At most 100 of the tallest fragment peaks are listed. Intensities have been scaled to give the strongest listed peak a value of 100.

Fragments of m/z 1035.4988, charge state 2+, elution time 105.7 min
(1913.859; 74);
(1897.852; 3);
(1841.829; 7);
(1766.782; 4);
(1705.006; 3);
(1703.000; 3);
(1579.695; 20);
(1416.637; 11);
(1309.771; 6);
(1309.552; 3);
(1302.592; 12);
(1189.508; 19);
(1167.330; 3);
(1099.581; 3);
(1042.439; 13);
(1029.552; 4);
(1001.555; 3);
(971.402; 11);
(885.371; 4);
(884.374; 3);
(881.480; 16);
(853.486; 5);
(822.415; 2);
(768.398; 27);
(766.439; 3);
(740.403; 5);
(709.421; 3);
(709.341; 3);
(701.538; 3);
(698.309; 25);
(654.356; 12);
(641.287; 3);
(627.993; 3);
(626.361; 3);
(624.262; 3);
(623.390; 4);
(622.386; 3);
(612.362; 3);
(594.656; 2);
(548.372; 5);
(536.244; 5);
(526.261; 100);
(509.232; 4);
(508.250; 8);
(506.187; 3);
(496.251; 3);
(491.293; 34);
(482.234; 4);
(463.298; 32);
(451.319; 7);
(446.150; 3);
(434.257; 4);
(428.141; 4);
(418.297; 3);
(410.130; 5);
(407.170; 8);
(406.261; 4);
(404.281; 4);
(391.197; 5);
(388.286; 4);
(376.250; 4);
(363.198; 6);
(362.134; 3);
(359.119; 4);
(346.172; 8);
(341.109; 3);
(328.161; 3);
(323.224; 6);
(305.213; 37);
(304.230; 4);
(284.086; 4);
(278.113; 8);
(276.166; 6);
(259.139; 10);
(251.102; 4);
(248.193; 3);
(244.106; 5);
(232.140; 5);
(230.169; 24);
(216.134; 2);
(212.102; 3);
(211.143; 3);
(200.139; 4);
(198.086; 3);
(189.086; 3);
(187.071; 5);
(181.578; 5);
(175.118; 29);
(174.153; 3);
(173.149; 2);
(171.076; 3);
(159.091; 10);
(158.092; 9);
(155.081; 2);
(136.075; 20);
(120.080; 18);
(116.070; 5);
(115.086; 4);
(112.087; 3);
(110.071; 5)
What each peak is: imm(R-NH3) 112.087; imm(F) 120.080; imm(Y) 136.075; y1-NH3 158.092; imm(W) 159.091; int(ST-H2O) 171.076; y1 175.118; int(GE) 187.071; int(ST) 189.086; int(YS) 251.102; y2-NH3 259.139; y2 276.166; int(YN) 278.113; intact tag 305.213; y3-NH3 346.172; int(GEGD) 359.119; y3 363.198; int(YNL) 391.197; a1 463.298; b1 491.293; y4-H2O 508.250; y4-NH3 509.232; y4 526.261; y5-NH3 624.262; a2 626.361; y5 641.287; b2 654.356; y6 698.309; a3 740.403; b3 768.398; a4 853.486; b4 881.480; y8 884.374; y9 971.402; y10 1042.439; b6 1099.581; y11 1189.508; y12 1302.592; y13 1416.637; y14 1579.695
Possible sequences: {"[+304.2071]-WYNLFASGEGDYSTR": "99%"}
Mass error: +0.7 ppm
Matched intensity: 64%
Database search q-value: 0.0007
Observed mass: 2068.983 Da
Peptide ends: one end was not made by the enzyme

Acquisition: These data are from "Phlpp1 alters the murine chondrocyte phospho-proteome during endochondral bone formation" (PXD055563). Sample: Mus musculus. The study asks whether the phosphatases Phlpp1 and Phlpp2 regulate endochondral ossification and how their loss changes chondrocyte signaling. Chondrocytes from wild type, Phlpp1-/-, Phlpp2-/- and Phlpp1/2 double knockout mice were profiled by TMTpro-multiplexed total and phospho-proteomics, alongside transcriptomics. Sample conditions: material: chondrocytes; extract: total protein (unenriched); fraction: 03. Digested with trypsin. Spectra were acquired on Orbitrap Fusion Lumos.